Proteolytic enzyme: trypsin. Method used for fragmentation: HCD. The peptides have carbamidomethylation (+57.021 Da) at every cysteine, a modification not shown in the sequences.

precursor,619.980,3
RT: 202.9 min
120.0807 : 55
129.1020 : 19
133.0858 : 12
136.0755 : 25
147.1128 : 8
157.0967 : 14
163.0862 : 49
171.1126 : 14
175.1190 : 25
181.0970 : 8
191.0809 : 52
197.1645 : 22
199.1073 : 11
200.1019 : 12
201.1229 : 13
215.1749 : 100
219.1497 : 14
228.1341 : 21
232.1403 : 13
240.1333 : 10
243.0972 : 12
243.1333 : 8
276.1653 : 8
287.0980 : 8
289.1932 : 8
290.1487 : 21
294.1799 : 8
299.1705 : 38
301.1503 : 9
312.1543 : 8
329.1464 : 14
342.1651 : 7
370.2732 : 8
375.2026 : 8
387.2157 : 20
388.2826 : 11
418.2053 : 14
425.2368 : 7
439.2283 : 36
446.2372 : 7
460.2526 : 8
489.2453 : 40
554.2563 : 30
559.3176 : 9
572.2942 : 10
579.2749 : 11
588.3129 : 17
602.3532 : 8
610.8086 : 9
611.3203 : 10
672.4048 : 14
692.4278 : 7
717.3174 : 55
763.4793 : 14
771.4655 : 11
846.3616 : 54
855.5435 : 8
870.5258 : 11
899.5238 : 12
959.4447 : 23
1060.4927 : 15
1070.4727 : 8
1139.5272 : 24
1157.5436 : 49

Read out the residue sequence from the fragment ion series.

The 3+ precursor at m/z 619.980 corresponds to a neutral mass of 1856.918 Da.

Starting from water plus a proton (19.018), the y series reads from the C-terminus:
y1 175.1190: +156.1012 = R
y2 276.1653: +101.0463 = T
y3 439.2283: +163.0630 = Y
y4 554.2563: +115.0280 = D
y5 717.3174: +163.0611 = Y
y6 846.3616: +129.0442 = E
y7 959.4447: +113.0831 = L/I
y8 1060.4927: +101.0480 = T
y9 1157.5436: +97.0509 = P
From: last y ion; to: whole peptide (MH+); difference: 700.38 = a gap of unknown composition

Reading the b ions from the N-terminus, with a proton (1.007) as the start:
b1 191.0809: +190.0736 = F with the terminal +43.01
b2 290.1487: +99.0678 = V
b3 418.2053: +128.0566 = Q
b4 489.2453: +71.0400 = A
b5 588.3129: +99.0676 = V

Across the two ladders, b 588.3129 to the complement of y 1157.5436: 113.08 = L/I

Match: (carb)-FVQAVIPTIEYDYTR, calculated mass 1856.931 Da. The ladders do not distinguish L from I.

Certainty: very high, 99%
Peak identities: 120.0807 [Imm-F], 136.0755 [Imm-Y], 163.0862 [a1], 171.1126 [int(AV)], 175.1190 [y1], 181.0970 [int(PT-H2O)], 191.0809 [b1], 199.1073 [int(PT)], 200.1019 [int(QA)], 228.1341 [int(VQ)], 243.1333 [int(IE)], 276.1653 [y2], 290.1487 [b2], 299.1705 [int(VQA)], 418.2053 [b3], 439.2283 [y3], 489.2453 [b4], 554.2563 [y4], 579.2749 [y9++], 588.3129 [b5], 717.3174 [y5], 846.3616 [y6], 959.4447 [y7], 1060.4927 [y8], 1139.5272 [y9-H2O], 1157.5436 [y9]